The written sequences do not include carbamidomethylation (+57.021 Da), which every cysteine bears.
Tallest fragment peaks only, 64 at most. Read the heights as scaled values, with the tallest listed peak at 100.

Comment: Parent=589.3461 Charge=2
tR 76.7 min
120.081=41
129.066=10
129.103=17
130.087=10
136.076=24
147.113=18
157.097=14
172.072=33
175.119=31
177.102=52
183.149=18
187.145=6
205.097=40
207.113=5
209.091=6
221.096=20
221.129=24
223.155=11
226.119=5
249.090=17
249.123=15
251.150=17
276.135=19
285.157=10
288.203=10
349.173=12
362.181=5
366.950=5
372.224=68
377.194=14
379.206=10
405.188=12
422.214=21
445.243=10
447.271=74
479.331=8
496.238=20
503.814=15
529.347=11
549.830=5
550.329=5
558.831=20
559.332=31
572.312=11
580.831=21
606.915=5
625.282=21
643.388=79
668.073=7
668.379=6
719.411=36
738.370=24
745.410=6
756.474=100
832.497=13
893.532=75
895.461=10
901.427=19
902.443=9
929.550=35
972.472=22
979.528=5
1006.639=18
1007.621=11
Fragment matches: y1 = 175.119 | y2 = 288.203 | y4 = 529.347 | y5 = 643.388 | y6 = 756.474 | y7 = 893.532 | y7^2+ = 447.271 | y8^2+ = 503.814 | b1 = 172.072 | b2 = 285.157 | b3 = 422.214 | b3-NH3 = 405.188 | p-NH3^2+ = 580.831
Peptide call: [Carbamyl]-QLHLNQLIR, confident
Modified residues: carbamylation on the N-terminus; Formula: C51H88N18O14; Calculated mass: 1176.6727 Da; Precursor mass error: +4.2 ppm; Bonds covered: 7 of 8; Protein match: DNA replication licensing factor MCM2 (MCM2, P49736); Taxon: Homo sapiens; Precursor neutral mass: 1176.678 Da; Order taken from the database: Q6-L7

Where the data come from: This sample is of Homo sapiens origin. Sample conditions: run type: fraction series; strain: HEK293; material: cells; dose: 25 µg peptide; fraction: 06. Proteolysis was carried out with trypsin. Fragmentation method: HCD.